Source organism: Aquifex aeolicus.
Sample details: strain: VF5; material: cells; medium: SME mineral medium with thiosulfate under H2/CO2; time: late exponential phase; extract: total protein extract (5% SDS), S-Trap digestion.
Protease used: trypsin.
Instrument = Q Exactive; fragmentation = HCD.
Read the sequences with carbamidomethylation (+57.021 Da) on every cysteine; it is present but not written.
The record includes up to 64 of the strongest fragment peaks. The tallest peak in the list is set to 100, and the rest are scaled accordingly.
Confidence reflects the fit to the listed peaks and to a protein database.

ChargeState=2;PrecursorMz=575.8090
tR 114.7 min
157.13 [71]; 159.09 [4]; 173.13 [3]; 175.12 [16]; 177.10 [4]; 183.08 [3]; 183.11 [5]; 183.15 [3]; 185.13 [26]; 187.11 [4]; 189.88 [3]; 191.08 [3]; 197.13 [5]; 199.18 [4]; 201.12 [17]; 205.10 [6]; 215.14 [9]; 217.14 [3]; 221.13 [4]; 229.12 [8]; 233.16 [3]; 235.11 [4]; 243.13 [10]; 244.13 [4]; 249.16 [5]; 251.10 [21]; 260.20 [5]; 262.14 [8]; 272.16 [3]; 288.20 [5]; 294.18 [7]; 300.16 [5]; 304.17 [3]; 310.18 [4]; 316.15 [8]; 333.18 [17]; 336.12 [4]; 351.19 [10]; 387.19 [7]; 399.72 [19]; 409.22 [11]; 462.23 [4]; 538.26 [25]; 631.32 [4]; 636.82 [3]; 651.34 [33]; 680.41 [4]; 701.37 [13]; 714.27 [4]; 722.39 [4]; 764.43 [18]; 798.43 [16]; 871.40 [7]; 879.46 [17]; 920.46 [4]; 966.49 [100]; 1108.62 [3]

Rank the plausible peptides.
AISDLIEYAR
Probability correct: 99%

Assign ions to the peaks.
966.49 [y8]; 157.13 [a2]; 651.34 [y5]; 185.13 [b2]; 538.26 [y4]; 764.43 [y6]; 201.12 [internal IS]; 879.46 [y7]; 175.12 [y1]; 409.22 [y3]; 243.13 [internal IE]; 215.14 [internal IE-CO]; 229.12 [internal DL]; 316.15 [internal ISD]; 387.19 [b4]; 183.11 [internal IS-H2O]; 235.11 [internal YA]; 272.16 [b3]; 173.13 [internal IS-CO]